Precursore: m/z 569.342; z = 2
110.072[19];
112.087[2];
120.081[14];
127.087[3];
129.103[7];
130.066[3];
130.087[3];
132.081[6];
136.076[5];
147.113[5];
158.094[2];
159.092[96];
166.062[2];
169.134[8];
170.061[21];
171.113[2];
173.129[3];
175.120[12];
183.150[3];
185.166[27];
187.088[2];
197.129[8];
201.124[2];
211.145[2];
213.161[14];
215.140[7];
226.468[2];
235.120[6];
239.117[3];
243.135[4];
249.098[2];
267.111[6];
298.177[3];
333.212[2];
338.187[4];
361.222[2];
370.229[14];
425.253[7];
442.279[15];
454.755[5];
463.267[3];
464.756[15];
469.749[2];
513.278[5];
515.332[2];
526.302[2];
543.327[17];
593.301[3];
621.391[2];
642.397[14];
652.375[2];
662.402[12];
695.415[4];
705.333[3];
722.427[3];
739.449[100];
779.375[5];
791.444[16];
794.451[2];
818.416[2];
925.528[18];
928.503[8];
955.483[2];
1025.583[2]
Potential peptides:
- IVWPVTPGIR, 99%
Calculated monoisotopic mass: 1136.6706 Da
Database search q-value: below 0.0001
Residues whose order the peaks leave open: I1-V2, P7-I9
Assigned peaks:
112.087 R-NH3 immonium
158.094 y1-NH3
159.092 W immonium
169.134 int. PV-CO
171.113 int. GI
173.129 int. VT-CO
175.120 y1
185.166 a2
197.129 int. PV
201.124 int. VT
213.161 b2
298.177 int. PVT
361.222 y7-H2O(2+)
370.229 y7(2+)
425.253 y4-NH3
442.279 y4
454.755 y8-NH3(2+)
463.267 y8(2+)
526.302 y5-NH3
543.327 y5
642.397 y6
722.427 y7-NH3
739.449 y7
925.528 y8

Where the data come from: The proteins underwent trypsin digestion. The fragmentation method was HCD.